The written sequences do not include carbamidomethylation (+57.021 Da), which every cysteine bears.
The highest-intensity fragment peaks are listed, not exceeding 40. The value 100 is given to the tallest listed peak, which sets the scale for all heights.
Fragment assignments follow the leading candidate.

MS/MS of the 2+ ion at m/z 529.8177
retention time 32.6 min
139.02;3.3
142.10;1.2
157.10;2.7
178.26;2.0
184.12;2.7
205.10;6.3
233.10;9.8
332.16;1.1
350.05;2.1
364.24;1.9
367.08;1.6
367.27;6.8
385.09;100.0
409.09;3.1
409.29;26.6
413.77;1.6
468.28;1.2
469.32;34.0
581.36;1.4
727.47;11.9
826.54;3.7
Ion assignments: 727.47 y6 | 364.24 y6^2 | 826.54 y7 | 413.77 y7^2 | 233.10 b2 | 332.16 b3 | 205.10 a2
Sequence: TMVPEKLLK (fairly high, 90%)
Matched intensity: 16% | Source protein: Clathrin coat assembly protein AP180 (Snap91, Q61548) | Residues: 158-166 | Protein's organism: Mus musculus | Measured neutral mass: 1057.621 Da | Order not shown by the fragments: T1-M2, P4-K9

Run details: organism=Mus musculus. Protease used: trypsin. The fragmentation method was HCD, and the measurements were made on Orbitrap Fusion Lumos.